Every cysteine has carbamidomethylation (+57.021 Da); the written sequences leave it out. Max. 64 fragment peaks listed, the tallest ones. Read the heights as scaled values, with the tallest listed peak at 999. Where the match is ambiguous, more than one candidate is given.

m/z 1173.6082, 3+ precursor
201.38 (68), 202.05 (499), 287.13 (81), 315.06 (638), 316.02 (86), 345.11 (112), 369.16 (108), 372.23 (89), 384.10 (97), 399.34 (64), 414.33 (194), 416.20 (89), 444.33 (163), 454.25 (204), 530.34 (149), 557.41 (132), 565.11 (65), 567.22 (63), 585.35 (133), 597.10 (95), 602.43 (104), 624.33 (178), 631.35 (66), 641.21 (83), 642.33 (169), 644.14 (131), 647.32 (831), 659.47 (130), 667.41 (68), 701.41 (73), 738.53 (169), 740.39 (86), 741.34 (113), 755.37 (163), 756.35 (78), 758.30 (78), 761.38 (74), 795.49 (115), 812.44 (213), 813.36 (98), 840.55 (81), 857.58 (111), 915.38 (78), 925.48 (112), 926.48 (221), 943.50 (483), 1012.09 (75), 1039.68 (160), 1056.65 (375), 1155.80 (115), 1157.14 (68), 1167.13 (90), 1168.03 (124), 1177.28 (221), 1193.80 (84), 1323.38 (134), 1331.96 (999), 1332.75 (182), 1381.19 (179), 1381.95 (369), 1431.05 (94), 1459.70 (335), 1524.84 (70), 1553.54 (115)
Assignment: SNLVGMGVVPLVFQGEESWESLGLKGDETVTIK
Match probability: 0.90
Competing matches: none in contention
Elemental formula: C157H252N38O51S
Precursor mass error: +0.4 ppm
Share of listed intensity explained: 46%
Precursor neutral mass: 3517.803 Da
Residues the ladder does not order: S1-N2, P10-V12, F13-Q14, G15-K33
Peak annotations: y_24^2 1331.96 | b_3 315.06 | b_2 202.05 | y_27^2 1459.70 | a_10 926.48 | y_21^2 1177.28 | b_5-NH3 454.25 | b_4 414.33 | y_25^2 1381.19 | b_7-NH3 642.33 | y_19^2 1039.68 | b_6-NH3 585.35 | b_7 659.47 | y_29^2 1553.54 | b_8-NH3 741.34 | b_9 857.58 | b_6 602.43 | y_26^2 1431.05 | b_8-H2O 740.39 | b_7-H2O 641.21 | b_9-NH3 840.55 | a_3 287.13 | b_8 758.30 | y_28^2 1524.84

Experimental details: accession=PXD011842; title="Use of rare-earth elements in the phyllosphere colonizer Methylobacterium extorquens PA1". Organism: Methylorubrum extorquens PA1. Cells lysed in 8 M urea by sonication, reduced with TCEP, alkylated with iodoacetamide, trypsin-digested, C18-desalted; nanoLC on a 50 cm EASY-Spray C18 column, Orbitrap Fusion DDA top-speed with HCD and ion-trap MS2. Sample conditions: strain: PA1; material: bacterial cells. Digestion enzyme: trypsin. Fragmentation was carried out by HCD, with Orbitrap Fusion as the instrument. Fragment masses are of low resolution, good to about 0.5 m/z.